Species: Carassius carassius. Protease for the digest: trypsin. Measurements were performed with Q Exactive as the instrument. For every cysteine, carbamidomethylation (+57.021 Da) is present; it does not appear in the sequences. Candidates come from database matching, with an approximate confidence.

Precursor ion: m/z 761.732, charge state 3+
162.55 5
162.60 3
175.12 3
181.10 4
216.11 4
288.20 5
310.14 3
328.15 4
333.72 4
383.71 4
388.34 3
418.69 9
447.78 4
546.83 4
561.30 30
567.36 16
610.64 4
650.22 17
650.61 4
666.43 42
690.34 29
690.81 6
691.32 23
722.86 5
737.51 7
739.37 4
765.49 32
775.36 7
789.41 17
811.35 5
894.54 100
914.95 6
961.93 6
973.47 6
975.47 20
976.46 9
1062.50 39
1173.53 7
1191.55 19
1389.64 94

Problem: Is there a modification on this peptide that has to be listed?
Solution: Modifications to report: none.

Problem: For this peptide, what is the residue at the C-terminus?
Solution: Arginine (R)

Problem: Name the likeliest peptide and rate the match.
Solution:
1. RLPSIVVEPTESGEVESGELR (almost certain)

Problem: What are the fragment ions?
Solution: b8 (894.54); y13 (1389.64); b6 (666.43); y10 (1062.50); b7 (765.49); y5 (561.30); y6 (690.34); y9 (975.47); y11 (1191.55); y7 (789.41); b5 (567.36); y11-H2O (1173.53); y2 (288.20); b14-NH3++ (739.37); int. EPT (328.15); b8++ (447.78); b10++ (546.83); b6++ (333.72); y1 (175.12); int. EPT-H2O (310.14)

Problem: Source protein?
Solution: Protein LBH-like (LOC113037777, A0A6P6ITA0, Carassius auratus), residues 44 to 64; it is shared, with other genes numbering 2.

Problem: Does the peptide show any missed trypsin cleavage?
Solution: 1 altogether: after R1.

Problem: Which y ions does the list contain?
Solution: y1, y2, y5, y6, y7, y9, y10, y11 and y13.

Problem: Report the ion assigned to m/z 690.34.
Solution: The peak at m/z 690.34 is assigned to y6, which represents the last 6 residues (ESGELR), charge 1+.